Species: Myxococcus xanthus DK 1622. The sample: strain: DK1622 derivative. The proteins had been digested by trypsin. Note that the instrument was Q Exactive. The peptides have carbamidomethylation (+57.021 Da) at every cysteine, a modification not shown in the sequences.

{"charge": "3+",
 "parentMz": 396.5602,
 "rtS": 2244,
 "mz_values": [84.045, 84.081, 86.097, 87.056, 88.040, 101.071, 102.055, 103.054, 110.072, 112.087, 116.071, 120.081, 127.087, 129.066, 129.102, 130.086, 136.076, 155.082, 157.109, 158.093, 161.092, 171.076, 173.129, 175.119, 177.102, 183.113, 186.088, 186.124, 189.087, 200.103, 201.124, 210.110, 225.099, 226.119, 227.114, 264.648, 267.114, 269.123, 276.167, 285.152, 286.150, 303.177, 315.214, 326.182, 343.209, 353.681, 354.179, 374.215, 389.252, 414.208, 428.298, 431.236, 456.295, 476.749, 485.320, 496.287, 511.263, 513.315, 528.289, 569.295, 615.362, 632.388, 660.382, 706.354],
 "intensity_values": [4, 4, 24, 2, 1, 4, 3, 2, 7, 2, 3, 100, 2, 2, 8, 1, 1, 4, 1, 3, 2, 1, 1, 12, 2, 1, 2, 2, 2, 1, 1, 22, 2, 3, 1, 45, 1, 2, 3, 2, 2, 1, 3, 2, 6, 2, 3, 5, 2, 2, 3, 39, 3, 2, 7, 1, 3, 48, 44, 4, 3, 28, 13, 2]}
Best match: RSVLGFPGAQR
Probability correct: 0.99
Modified residues: none | Chemical formula: C52H86N18O14 | Monoisotopic mass: 1186.6571 Da | Precursor mass error: +1.4 ppm | Share of listed intensity explained: 82% | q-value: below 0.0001 | From protein: Glu/Leu/Phe/Val dehydrogenase family protein (MXAN_4327, Q1D4C2) | Position in protein: 343-353 | Taxon: Myxococcus xanthus | Order not fixed by the main ion series: R1-V3
Labelled peaks: immonium F at 120.081 | b5 at 513.315 | y5++ at 264.648 | y5 at 528.289 | y4 at 431.236 | a6 at 632.388 | immonium L/I at 86.097 | b6 at 660.382 | y1 at 175.119 | a5 at 485.320 | b3 at 343.209 | y3 at 374.215 | PG internal at 155.082 | immonium Q-NH3 at 84.045 | immonium Q at 101.071 | b4 at 456.295 | y5-NH3 at 511.263 | a3 at 315.214 | PGA internal at 226.119 | PGAQ internal at 354.179 | y1-NH3 at 158.093 | a4 at 428.298 | y2-NH3 at 286.150 | immonium R-NH3 at 112.087 | PG-CO internal at 127.087 | y4-NH3 at 414.208 | GA internal at 129.066 | b3-NH3 at 326.182 | b5-NH3 at 496.287 | y1-H2O at 157.109 | AQ internal at 200.103 | y2 at 303.177 | b2-NH3 at 227.114